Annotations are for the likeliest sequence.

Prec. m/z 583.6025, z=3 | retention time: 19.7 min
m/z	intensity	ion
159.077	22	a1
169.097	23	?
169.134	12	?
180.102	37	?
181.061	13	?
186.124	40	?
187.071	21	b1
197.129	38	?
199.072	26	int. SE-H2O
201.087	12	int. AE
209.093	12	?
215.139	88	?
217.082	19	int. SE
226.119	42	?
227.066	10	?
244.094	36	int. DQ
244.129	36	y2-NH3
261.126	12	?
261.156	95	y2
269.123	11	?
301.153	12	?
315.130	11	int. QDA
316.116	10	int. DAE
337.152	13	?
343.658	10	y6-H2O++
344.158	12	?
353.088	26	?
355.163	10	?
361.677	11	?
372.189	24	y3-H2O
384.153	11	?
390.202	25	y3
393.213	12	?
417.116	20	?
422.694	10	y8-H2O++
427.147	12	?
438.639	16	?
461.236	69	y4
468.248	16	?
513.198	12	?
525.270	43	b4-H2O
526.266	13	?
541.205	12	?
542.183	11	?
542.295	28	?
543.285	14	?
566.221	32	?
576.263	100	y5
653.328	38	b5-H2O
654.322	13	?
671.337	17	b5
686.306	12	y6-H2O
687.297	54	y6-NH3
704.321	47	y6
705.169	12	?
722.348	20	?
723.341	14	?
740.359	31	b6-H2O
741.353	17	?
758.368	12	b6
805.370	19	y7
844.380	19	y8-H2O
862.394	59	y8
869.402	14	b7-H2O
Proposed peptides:
  (cam)-EIKDQSEGTQDAENK 0.65
  EIK(cam)DQSEGTQDAENK 0.20
  something unlisted 0.15
The doubt is over which residue is modified.
Taxon: Bombyx mori

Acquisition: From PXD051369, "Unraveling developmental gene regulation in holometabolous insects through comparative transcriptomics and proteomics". The sample derives from Bombyx mori. Sample conditions: material: whole animal; time: egg, freshly laid (white); stage: egg. The protease here was trypsin. Setup: Orbitrap Exploris 480, HCD.